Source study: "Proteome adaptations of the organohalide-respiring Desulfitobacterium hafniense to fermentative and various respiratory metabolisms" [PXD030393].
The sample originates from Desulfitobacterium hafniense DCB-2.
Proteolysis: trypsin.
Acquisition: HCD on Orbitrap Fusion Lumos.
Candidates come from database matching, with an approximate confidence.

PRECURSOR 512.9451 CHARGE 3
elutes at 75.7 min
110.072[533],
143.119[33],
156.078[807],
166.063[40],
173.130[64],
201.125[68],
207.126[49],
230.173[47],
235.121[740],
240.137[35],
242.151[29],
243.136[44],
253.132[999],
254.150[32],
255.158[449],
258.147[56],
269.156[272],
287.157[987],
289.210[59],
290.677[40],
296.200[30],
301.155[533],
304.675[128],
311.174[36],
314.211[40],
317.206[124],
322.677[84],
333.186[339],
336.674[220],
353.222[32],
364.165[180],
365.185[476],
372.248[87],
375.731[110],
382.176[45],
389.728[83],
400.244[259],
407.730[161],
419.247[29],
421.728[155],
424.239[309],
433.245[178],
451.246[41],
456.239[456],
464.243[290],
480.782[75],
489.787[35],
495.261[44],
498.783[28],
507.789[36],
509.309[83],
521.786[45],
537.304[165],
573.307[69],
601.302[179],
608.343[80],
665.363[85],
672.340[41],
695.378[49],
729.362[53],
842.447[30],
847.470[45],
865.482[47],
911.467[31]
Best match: (+229.16)-SM(+15.99)HAGLSLLEPH (almost certain)
Modified residues: a TMT 6/10/11-plex tag on the N-terminus and oxidation on M2 | Theoretical neutral mass: 1535.7969 Da | Intensity explained: 71% | Backbone bonds with an ion: 11 of 11 | Neutral mass: 1535.813 Da | Peptide ends: one end was not made by the enzyme | Order not shown by the fragments: none
Marked peaks: 110.072 is Imm-H, 156.078 is y1, 173.130 is int(LS-CO), 201.125 is int(LS), 230.173 is intact tag, 235.121 is y2-H2O, 240.137 is int(GLS-H2O), 242.151 is int(AGL), 243.136 is int(LE), 253.132 is y2, 258.147 is int(GLS), 289.210 is a1, 296.200 is int(LSL-H2O), 301.155 is b3++, 304.675 is y5++, 314.211 is int(LSL), 317.206 is b1, 336.674 is b4++, 364.165 is y3-H2O, 365.185 is b5++, 382.176 is y3, 400.244 is b2-CH4SO, 421.728 is b6++, 424.239 is y8-H2O++, 433.245 is y8++, 456.239 is b7-H2O++, 464.243 is b2, 495.261 is y4, 521.786 is b8++, 537.304 is b3-CH4SO, 573.307 is a3, 601.302 is b3, 608.343 is y5, 665.363 is b5-CH4SO, 672.340 is b4, 695.378 is y6, 729.362 is b5, 842.447 is b6, 847.470 is y8-H2O, 865.482 is y8, 911.467 is b7-H2O